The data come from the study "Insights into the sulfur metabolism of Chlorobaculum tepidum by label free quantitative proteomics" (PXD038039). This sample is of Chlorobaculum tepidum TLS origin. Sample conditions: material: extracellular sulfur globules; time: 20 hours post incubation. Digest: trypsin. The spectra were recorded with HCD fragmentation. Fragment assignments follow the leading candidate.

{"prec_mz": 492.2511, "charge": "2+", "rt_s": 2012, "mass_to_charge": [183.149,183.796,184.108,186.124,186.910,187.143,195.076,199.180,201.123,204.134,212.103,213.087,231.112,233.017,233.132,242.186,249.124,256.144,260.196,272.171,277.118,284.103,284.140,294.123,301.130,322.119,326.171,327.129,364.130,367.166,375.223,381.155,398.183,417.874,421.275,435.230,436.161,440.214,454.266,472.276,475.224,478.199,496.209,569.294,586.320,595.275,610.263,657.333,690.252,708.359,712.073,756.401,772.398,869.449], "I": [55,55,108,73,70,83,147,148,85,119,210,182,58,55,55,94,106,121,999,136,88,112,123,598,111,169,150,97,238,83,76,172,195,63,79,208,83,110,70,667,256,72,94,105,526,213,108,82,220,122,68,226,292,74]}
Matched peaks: y_2+ at 260.20, y_4+ at 472.28, y_5+ at 586.32, y_6+ at 772.40, b_2+ at 212.10, y_7++ at 435.23, b_3+ at 398.18, internal PD at 213.09, b_3-NH3+ at 381.16, internal PDI at 326.17, b_2-NH3+ at 195.08, internal PW at 284.14, internal PW-CO at 256.14, internal WN at 301.13, internal NPDI at 440.21, internal PWNPD at 610.26, a_2+ at 184.11, y_5-NH3+ at 569.29, internal NPD at 327.13, y_2-H2O+ at 242.19, y_3+ at 375.22, y_7+ at 869.45, y_4-H2O+ at 454.27
Best hit: NPWNPDIK - high, 99%
Modified residues: none; Calculated mass: 982.4872 Da; Error: +0.4 ppm; Matched intensity: 56%; Protein: DsrM protein (dsrM, Q8KAB9); Location: 299-306; Neutral mass: 982.488 Da; Order taken from the database: I7-K8